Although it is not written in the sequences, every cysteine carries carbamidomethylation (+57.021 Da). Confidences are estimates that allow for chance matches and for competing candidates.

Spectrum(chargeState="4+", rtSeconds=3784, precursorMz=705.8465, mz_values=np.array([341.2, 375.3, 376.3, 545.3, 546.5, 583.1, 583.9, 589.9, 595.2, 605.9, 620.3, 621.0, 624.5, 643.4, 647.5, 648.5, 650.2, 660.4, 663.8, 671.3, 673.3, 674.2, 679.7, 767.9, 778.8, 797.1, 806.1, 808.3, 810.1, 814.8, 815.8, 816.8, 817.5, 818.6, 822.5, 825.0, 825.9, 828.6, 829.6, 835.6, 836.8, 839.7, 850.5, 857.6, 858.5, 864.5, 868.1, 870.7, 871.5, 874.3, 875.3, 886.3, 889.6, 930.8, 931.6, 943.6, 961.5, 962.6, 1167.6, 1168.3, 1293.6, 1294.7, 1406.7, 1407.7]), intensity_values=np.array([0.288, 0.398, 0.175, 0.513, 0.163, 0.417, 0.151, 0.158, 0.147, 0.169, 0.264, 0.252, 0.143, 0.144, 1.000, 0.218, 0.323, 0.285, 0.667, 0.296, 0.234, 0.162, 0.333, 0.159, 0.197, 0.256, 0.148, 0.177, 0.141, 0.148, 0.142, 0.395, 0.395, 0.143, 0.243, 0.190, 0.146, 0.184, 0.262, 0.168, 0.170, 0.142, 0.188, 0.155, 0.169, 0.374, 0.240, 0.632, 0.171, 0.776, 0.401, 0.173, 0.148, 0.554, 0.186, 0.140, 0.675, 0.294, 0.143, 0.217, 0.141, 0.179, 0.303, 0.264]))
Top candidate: IVYCESHAFADIPENISGGSQGLSLR, very strong
Formula: C122H190N34O41S | Backbone bonds with an ion: 10 of 25 | Observed mass: 2819.357 Da
Explained peaks:
647.5 b11++
874.3 b15++ or y9
961.5 y10
930.8 b16++ or y18++
545.3 y5
375.3 y3
816.8 b14++
817.5 y8
1406.7 b12
962.6 y10 isotope
1407.7 b12 isotope
673.3 y6
546.5 y5 isotope
589.9 b10++
857.6 y17++
818.6 y8 isotope
1293.6 b11
943.6 y10-H2O

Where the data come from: Organisms in this study: Mus musculus and Rattus norvegicus. Proteins were proteolysed with trypsin. Expect fragment mass errors of up to 0.5 m/z.